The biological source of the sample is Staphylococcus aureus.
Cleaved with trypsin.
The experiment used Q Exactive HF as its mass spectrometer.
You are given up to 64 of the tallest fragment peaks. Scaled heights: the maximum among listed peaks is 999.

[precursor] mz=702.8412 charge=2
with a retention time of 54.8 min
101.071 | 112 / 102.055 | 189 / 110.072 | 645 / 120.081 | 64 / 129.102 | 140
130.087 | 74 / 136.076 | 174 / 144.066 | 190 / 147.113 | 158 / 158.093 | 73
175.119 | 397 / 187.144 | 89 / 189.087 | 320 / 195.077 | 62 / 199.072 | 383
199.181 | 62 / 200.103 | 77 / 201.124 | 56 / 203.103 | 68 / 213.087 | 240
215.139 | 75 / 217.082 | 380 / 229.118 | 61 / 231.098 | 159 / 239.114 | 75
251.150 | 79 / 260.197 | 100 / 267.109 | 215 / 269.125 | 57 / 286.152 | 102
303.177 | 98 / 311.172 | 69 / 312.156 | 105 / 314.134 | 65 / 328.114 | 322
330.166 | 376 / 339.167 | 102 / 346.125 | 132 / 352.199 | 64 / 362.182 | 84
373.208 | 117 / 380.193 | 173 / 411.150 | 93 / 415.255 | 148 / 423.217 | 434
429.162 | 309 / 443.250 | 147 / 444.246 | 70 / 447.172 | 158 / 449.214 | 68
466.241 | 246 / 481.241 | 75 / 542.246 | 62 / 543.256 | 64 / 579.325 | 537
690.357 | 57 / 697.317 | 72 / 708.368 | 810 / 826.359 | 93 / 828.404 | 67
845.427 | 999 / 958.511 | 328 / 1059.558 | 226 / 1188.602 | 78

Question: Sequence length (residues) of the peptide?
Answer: A total of 11 residues.

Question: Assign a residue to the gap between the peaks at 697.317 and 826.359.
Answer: The interval measures 129.042 and matches glutamate (E), residue mass 129.043.

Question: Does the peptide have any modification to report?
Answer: No, there is none to report.

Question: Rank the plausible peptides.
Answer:
1) DTETLHEIYQR | 0.99

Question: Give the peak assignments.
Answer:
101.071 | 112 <imm Q> / 102.055 | 189 <imm E> / 110.072 | 645 <imm H> / 120.081 | 64 <unassigned> / 129.102 | 140 <unassigned>
130.087 | 74 <unassigned> / 136.076 | 174 <imm Y> / 144.066 | 190 <unassigned> / 147.113 | 158 <unassigned> / 158.093 | 73 <y1-NH3>
175.119 | 397 <y1> / 187.144 | 89 <int(TL-CO)> / 189.087 | 320 <a2> / 195.077 | 62 <unassigned> / 199.072 | 383 <b2-H2O>
199.181 | 62 <unassigned> / 200.103 | 77 <unassigned> / 201.124 | 56 <unassigned> / 203.103 | 68 <int(TE-CO)> / 213.087 | 240 <int(TE-H2O)>
215.139 | 75 <int(TL)> / 217.082 | 380 <b2> / 229.118 | 61 <unassigned> / 231.098 | 159 <int(TE)> / 239.114 | 75 <int(HE-CO)>
251.150 | 79 <int(LH)> / 260.197 | 100 <unassigned> / 267.109 | 215 <int(HE)> / 269.125 | 57 <unassigned> / 286.152 | 102 <y2-NH3>
303.177 | 98 <y2> / 311.172 | 69 <unassigned> / 312.156 | 105 <unassigned> / 314.134 | 65 <unassigned> / 328.114 | 322 <b3-H2O>
330.166 | 376 <unassigned> / 339.167 | 102 <unassigned> / 346.125 | 132 <b3> / 352.199 | 64 <int(TLH)> / 362.182 | 84 <int(LHE-H2O)>
373.208 | 117 <unassigned> / 380.193 | 173 <int(LHE)> / 411.150 | 93 <unassigned> / 415.255 | 148 <unassigned> / 423.217 | 434 <y6++>
429.162 | 309 <b4-H2O> / 443.250 | 147 <unassigned> / 444.246 | 70 <unassigned> / 447.172 | 158 <b4> / 449.214 | 68 <y3-NH3>
466.241 | 246 <y3> / 481.241 | 75 <int(ETLH)> / 542.246 | 62 <b5-H2O> / 543.256 | 64 <int(HEIY)> / 579.325 | 537 <y4>
690.357 | 57 <y5-H2O> / 697.317 | 72 <b6> / 708.368 | 810 <y5> / 826.359 | 93 <b7> / 828.404 | 67 <y6-NH3>
845.427 | 999 <y6> / 958.511 | 328 <y7> / 1059.558 | 226 <y8> / 1188.602 | 78 <y9>

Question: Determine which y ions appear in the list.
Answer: y1, y2, y3, y4, y5, y6, y7, y8 and y9.

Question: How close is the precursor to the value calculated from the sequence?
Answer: Calculation gives m/z 702.8413, hence an error of -0.2 ppm.

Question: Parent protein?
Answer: DNA polymerase III PolC-type (polC, P0C1P9), residues 707 to 717 (not unique: other genes encoding it, 6).